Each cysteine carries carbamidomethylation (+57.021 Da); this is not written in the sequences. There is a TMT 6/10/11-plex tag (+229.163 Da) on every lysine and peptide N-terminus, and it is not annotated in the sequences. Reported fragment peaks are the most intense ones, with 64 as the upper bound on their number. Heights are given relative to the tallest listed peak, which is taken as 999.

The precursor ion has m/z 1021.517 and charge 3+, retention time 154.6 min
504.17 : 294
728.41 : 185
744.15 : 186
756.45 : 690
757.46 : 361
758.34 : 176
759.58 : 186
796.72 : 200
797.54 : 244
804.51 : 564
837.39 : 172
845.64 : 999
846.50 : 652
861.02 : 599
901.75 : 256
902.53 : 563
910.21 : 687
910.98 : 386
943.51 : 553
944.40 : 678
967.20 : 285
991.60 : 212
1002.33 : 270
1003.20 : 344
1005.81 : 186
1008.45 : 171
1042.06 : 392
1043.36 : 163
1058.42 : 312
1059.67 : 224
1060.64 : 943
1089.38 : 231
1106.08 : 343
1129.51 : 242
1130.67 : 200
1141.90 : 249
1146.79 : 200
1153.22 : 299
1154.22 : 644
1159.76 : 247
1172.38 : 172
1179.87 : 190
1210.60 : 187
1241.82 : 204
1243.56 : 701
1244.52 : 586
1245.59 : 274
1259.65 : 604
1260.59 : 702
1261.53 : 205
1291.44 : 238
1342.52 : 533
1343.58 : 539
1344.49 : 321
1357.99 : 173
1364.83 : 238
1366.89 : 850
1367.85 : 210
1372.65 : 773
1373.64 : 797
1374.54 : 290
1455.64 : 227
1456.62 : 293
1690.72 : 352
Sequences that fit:
* TPQSIPYQ(deam)DLPHLVNADGQYLFCR	0.50
* TPQSIPYQDLPHLVN(deam)ADGQYLFCR	0.05
Too few site-determining ions to place the modification firmly.
Observed mass: 3061.529 Da
Marked peaks, taking the likeliest candidate:
  758.34 y5
  943.51 y7
  1058.42 y8
  1129.51 y9
  1243.56 y10
  1342.52 y11
  1455.64 y12
  796.72 y13(2+)
  845.64 y14(2+)
  1154.22 y19(2+)
  1210.60 y20(2+)
  1366.89 y23(2+)
  756.45 b5
  1260.59 b9
  1373.64 b10
  804.51 b12(2+)
  861.02 b13(2+)
  1003.20 b16(2+)
  1060.64 b17(2+)
  1089.38 b18(2+)
  1153.22 b19(2+)
  1291.44 b21(2+)
  1364.83 b22(2+)
  728.41 y12(2+) or a5
  901.75 b14-H2O(2+) or y15(2+)
  757.46 b5+i
  1130.67 y9+i
  1244.52 y10+i
  1261.53 b9+i
  1343.58 y11+i
  1374.54 b10+i

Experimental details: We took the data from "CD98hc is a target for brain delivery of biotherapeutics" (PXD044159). The sample derives from Homo sapiens. Peptides were produced with trypsin as the protease. The fragmentation method was CID, and the measurements were made on Orbitrap Fusion. Fragment m/z values are accurate only to about 0.5.